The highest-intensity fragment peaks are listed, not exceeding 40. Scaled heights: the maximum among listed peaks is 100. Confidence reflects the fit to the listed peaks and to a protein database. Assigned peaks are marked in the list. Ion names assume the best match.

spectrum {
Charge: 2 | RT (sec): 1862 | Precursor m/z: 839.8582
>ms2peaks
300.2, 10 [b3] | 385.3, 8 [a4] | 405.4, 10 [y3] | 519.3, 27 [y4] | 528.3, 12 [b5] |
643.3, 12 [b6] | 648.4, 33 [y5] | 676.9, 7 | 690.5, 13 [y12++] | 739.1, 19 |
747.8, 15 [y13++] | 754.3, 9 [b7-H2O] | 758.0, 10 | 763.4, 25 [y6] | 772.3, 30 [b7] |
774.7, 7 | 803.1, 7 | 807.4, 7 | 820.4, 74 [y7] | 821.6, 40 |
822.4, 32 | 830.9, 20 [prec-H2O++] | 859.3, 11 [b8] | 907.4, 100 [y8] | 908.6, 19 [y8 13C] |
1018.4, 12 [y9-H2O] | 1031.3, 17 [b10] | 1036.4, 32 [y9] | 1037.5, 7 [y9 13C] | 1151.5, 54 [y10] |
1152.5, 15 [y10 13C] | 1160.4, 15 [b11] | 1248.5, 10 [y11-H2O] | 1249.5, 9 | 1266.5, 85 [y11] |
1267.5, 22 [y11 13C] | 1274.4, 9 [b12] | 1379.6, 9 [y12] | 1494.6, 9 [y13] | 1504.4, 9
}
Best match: LADIDDESGDENTER (99%)
Modified residues: none
Calculated mass: 1677.6966 Da
Explained intensity: 83%
Backbone bonds with an ion: 11 of 14
Observed mass: 1677.702 Da

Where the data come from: The sample material stems from Magallana gigas. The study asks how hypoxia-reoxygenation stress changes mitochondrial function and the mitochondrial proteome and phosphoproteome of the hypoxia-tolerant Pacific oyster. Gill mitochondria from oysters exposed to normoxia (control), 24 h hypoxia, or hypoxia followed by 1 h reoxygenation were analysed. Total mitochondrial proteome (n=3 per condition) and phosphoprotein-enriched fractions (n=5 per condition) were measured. Conditions of this sample: material: gill mitochondria. Digested with trypsin. Fragmentation type: CID. Fragment masses are of low resolution, good to about 0.5 m/z.